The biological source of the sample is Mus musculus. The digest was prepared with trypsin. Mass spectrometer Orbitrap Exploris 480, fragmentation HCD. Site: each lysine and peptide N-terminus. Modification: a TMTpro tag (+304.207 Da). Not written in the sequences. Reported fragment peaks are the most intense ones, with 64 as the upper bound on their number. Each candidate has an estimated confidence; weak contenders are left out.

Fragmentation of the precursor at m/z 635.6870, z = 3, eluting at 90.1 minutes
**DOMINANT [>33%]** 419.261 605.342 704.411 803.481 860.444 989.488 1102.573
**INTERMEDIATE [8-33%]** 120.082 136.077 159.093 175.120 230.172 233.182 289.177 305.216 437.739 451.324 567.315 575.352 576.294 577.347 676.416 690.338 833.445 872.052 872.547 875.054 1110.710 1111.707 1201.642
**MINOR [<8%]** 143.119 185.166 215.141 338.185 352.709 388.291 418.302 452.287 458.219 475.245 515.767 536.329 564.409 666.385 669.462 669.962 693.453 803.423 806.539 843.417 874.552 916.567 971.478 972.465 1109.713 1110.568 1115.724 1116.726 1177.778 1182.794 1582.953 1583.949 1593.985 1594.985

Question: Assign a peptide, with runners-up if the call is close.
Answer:
1) NWVVLEGLNTHYR (confidence 0.99)

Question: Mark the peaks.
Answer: Imm-Y = 136.077; Imm-W = 159.093; y1 = 175.120; cleaved tag = 305.216; y2 = 338.185; b1 = 419.261; y3-NH3 = 458.219; y3 = 475.245; y4 = 576.294; a2 = 577.347; b2 = 605.342; a3 = 676.416; y5 = 690.338; b3 = 704.411; y6 = 803.423; b4 = 803.481; y7-NH3 = 843.417; y7 = 860.444; b5 = 916.567; y8-H2O = 971.478; y8-NH3 = 972.465; y8 = 989.488; y9 = 1102.573; y10 = 1201.642